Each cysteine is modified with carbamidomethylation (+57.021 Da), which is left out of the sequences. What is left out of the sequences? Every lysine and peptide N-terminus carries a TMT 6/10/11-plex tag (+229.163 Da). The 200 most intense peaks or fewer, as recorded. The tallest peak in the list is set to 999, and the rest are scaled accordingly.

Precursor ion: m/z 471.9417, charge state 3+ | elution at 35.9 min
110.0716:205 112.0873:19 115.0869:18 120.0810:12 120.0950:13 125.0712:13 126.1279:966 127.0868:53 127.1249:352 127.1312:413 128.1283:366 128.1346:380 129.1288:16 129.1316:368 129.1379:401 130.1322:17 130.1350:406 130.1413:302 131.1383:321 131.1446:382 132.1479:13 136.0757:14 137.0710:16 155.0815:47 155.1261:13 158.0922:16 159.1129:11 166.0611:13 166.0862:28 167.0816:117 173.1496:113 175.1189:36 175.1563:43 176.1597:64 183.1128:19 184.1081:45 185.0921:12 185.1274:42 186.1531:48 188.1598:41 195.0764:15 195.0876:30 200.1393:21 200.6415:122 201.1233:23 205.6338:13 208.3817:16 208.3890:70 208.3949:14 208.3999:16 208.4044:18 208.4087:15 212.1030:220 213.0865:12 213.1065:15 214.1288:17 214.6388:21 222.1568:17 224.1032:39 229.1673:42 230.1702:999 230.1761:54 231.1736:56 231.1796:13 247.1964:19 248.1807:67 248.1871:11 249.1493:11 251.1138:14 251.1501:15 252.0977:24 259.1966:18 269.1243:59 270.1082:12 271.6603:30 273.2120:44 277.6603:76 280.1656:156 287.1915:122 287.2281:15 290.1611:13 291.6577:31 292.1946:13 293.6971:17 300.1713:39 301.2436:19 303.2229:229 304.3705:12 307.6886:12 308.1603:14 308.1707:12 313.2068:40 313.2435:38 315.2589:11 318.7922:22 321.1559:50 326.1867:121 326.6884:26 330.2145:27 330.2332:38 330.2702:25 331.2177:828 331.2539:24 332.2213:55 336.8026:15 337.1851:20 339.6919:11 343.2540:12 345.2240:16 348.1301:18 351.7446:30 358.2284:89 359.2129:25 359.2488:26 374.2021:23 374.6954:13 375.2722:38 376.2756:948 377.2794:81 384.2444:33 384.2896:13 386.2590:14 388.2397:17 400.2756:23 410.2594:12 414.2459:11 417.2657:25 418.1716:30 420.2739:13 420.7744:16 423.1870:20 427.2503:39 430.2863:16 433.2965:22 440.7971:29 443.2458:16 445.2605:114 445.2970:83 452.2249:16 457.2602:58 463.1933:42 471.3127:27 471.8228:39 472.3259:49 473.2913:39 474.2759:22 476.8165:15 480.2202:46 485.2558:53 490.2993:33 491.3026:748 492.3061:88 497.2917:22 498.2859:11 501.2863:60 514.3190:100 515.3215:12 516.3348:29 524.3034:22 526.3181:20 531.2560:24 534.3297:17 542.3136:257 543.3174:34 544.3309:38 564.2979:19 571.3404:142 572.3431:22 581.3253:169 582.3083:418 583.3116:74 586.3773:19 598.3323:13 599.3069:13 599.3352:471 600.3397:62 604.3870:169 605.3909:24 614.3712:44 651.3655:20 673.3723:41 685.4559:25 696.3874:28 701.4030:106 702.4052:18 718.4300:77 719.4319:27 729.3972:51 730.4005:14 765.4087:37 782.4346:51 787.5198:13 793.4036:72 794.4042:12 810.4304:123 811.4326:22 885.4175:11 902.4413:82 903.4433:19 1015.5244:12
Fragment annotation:
126.1279	reporter ion
127.0868	internal-GP-CO
127.1249	reporter ion
127.1312	reporter ion
128.1283	reporter ion
128.1346	reporter ion
129.1288	reporter ion
129.1316	reporter ion
129.1379	reporter ion
130.1322	reporter ion
130.1350	reporter ion
130.1413	reporter ion
131.1383	reporter ion
131.1446	reporter ion
132.1479	reporter ion isotope
155.0815	internal-GP
184.1081	internal-PN-CO
212.1030	internal-PN
213.1065	internal-PN isotope
230.1702	cleaved tag
231.1736	cleaved tag isotope
269.1243	internal-PNG
303.2229	a1
331.2177	b1
332.2213	b1 isotope
359.2488	y1-NH3
376.2756	y1
377.2794	y1 isotope
400.2756	a2
410.2594	b2-H2O
473.2913	y2-H2O
474.2759	y2-NH3
480.2202	internal-PNGPN
491.3026	y2
492.3061	y2 isotope
514.3190	a3
515.3215	a3 isotope
524.3034	b3-H2O
542.3136	b3
543.3174	b3 isotope
571.3404	a4
572.3431	a4 isotope
581.3253	b4-H2O
582.3083	b4-NH3
583.3116	b4-NH3 isotope
586.3773	y3-H2O
599.3352	b4
600.3397	b4 isotope
604.3870	y3
605.3909	y3 isotope
696.3874	b5
701.4030	y4-NH3
702.4052	y4-NH3 isotope
718.4300	y4
719.4319	y4 isotope
782.4346	a6
793.4036	b6-NH3
794.4042	b6-NH3 isotope
810.4304	b6
811.4326	b6 isotope
Likeliest peptide: TPNGPNIDK
Assignment confidence: near certain
Molecular formula: C56[13C]8H106N14[15N]2O19
Theoretical neutral mass: 1412.8029 Da
Precursor error: +0.2 ppm
Backbone bonds with an ion: 7 of 8
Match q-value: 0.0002
Protein match: Heat shock protein 105 kDa (HSPH1, Q92598)
Residues: 815-823
Precursor neutral mass: 1412.803 Da
Order not shown by the fragments: P2-N3

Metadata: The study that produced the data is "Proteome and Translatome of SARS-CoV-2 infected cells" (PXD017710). Taxon: Homo sapiens. Experimental condition: run type: fraction series; material: cells; fraction: 4. The protease used was trypsin. Measured on Q Exactive HF (HCD).